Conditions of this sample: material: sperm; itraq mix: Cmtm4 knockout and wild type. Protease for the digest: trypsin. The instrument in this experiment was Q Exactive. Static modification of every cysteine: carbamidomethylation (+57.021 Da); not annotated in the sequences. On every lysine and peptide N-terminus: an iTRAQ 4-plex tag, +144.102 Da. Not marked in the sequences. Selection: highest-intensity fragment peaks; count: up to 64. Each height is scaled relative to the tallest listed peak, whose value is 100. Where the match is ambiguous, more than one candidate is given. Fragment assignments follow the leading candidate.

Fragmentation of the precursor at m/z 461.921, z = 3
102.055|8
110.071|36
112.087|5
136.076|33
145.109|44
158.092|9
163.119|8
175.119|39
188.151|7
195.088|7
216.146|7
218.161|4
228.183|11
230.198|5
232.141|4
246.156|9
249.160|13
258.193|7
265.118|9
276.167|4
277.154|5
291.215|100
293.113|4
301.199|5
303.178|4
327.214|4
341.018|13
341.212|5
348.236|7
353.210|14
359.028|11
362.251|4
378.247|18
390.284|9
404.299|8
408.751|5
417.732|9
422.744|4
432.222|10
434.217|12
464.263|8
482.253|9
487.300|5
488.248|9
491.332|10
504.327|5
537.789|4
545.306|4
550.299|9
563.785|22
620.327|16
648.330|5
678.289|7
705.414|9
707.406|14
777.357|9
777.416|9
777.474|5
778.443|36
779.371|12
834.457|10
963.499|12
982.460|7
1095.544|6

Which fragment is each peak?
- 145.109: whole tag
- 175.119: y1
- 136.076: imm(Y)
- 563.785: y8(2+)
- 353.210: y5(2+)
- 963.499: y7
- 834.457: y6
- 705.414: y5
- 550.299: b3
- 482.253: y7(2+)
- 417.732: y6(2+)
- 158.092: y1-NH3
- 102.055: imm(E)
- 258.193: b1
- 112.087: imm(R-NH3)
- 230.198: a1

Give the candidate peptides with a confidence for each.
LYEEGSNKR
Confidence in the match: confident

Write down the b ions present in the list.
b1 and b3.

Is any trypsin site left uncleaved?
1, after K8.

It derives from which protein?
Proteasome subunit alpha type-3 (Psma3, O70435), residues 58 to 66.

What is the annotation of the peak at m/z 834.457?
The annotation at m/z 834.457 is y6, which stands for the last 6 residues (EGSNKR), charge 1+.